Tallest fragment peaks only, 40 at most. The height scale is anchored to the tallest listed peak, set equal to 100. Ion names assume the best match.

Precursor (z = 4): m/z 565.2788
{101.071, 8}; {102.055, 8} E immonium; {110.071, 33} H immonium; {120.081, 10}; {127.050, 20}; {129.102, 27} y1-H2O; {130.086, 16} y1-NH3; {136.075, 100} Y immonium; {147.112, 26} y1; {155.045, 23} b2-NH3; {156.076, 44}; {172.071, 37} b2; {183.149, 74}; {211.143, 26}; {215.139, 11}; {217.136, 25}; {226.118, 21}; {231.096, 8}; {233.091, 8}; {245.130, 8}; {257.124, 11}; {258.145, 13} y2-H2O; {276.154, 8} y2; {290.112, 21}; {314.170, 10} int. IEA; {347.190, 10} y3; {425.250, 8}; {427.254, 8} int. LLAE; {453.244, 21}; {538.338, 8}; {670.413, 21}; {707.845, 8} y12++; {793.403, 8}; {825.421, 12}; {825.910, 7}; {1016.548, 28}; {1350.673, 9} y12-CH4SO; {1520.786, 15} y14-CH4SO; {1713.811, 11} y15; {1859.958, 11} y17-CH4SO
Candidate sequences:
- GNYPIEAVTM[+15.9949]M[+15.9949]HHTALLAEK: probable
Modifications: oxidation on M10 and oxidation on M11 | Share of listed intensity explained: 48% | Cleavages seen: 6 of 19 | From protein: Pyruvate kinase (DASC09_000290, A0AAV5QDD5) | Position in protein: 343-362

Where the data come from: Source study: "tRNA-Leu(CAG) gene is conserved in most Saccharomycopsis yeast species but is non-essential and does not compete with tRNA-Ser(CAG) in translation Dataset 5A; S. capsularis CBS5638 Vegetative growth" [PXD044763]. Species of origin: Saccharomycopsis capsularis. Cells scraped from YPD agar; Preomics iST lysis, LysC/trypsin digestion, with or without iST column fractionation; C18 nanoLC (60 or 180 min gradient) on Q Exactive, data-dependent top-12 HCD. The sample: strain: CBS5638; material: cells; time: 3 days (vegetative growth); medium: YPD agar. Proteolysis: trypsin. Spectra from Q Exactive. The software merged each recognised isotope cluster into one peak at charge 1.